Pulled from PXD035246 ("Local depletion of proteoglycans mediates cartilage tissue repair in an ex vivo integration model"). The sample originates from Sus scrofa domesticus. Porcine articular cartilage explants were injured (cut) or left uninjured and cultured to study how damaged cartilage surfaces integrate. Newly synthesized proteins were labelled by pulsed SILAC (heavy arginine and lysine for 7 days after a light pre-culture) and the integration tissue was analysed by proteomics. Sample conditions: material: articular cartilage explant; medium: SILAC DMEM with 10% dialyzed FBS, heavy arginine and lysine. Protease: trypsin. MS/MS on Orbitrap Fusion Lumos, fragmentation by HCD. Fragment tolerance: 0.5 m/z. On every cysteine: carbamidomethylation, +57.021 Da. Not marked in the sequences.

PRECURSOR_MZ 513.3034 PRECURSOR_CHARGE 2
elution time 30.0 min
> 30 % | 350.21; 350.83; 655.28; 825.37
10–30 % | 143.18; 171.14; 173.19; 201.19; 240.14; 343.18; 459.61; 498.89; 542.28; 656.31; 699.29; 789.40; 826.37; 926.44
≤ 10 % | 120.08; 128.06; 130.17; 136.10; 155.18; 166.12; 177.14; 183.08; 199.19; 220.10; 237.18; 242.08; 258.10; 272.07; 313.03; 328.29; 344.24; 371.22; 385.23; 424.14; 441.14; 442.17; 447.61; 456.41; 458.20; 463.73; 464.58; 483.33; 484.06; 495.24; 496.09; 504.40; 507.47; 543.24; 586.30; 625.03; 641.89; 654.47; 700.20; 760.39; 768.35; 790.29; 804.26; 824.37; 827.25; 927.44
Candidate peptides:
1. VTGIITQGAR(+10) | 0.99
Molecular formula: C37[13C]6H78N10[15N]4O14 | Monoisotopic mass: 1024.5905 Da | Mass error: +1.7 ppm | Intensity explained: 44% | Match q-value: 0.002
Assigned peaks: {"a2": 173.19, "b2-H2O": 183.08, "b2": 201.19, "b3-H2O": 240.14, "b3": 258.10, "y3": 313.03, "a4": 343.18, "b4": 371.22, "y4-NH3": 424.14, "y4": 441.14, "y9^2": 463.73, "y5": 542.28, "y5 M+1": 543.24, "y6": 655.28, "y6 M+1": 656.31, "y7": 768.35, "b9-NH3": 824.37, "y8": 825.37, "y8 M+1": 826.37, "y9": 926.44, "y9 M+1": 927.44}